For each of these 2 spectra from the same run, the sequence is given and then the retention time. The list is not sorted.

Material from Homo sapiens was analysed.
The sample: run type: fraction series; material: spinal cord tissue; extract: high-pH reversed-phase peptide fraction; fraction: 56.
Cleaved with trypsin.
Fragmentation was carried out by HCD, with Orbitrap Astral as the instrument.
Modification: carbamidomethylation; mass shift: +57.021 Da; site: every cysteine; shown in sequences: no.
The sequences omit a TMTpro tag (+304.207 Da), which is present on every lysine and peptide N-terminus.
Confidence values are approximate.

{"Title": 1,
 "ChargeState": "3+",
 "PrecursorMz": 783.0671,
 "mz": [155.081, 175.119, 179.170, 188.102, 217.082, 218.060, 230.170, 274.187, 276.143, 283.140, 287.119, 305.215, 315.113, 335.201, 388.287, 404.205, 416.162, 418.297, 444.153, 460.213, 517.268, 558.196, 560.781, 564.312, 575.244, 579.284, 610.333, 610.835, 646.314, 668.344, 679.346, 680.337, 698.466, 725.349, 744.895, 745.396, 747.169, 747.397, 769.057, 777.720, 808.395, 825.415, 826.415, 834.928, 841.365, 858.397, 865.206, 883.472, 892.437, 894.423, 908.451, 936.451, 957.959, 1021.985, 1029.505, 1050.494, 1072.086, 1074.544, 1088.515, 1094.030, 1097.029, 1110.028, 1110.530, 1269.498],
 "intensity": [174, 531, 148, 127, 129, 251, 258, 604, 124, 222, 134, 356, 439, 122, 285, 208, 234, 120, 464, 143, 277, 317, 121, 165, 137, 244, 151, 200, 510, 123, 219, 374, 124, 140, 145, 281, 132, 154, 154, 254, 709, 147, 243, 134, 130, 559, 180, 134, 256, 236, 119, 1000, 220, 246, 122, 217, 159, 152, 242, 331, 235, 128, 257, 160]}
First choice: QMDQSYKPDENEVR - near certain
Peak labels: 274.187 = y2, 858.397 = y7, 175.119 = y1, 646.314 = y5, 305.215 = intact tag, 745.396 = b7^2, 517.268 = y4, 892.437 = y12^2, 826.415 = y11-NH3^2, 894.423 = b5, 957.959 = y13^2, 679.346 = b3, 564.312 = b2, 834.928 = y11^2, 841.365 = y7-NH3
Retention time: 2.6 min

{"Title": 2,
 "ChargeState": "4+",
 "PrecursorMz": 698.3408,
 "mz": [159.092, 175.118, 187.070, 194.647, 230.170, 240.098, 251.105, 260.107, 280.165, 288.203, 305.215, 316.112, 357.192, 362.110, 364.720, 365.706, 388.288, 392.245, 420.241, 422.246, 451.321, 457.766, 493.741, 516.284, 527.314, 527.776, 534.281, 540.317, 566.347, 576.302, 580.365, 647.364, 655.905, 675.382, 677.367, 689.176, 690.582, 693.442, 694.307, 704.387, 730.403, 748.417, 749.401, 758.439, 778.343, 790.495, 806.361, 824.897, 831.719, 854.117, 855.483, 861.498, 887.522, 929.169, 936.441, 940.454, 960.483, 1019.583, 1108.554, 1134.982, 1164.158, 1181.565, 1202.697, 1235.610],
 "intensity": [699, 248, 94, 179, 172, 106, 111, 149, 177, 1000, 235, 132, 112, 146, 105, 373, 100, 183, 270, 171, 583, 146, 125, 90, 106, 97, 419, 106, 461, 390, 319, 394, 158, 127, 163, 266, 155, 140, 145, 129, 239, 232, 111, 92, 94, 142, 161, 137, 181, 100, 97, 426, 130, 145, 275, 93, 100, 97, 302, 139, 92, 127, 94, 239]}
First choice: DNLTLWTSDMQGDGEEQN(+0.98)K - near certain
Peak labels: 159.092 = immonium W, 451.321 = y1, 566.347 = y2, 861.498 = b5, 534.281 = b2, 647.364 = b3, 420.241 = b1, 730.403 = b4-H2O, 305.215 = intact tag, 748.417 = b4, 392.245 = a1, 677.367 = y3-NH3, 316.112 = internal-GEE, 1181.565 = y8, 778.343 = y11^2
Retention time: 10.0 min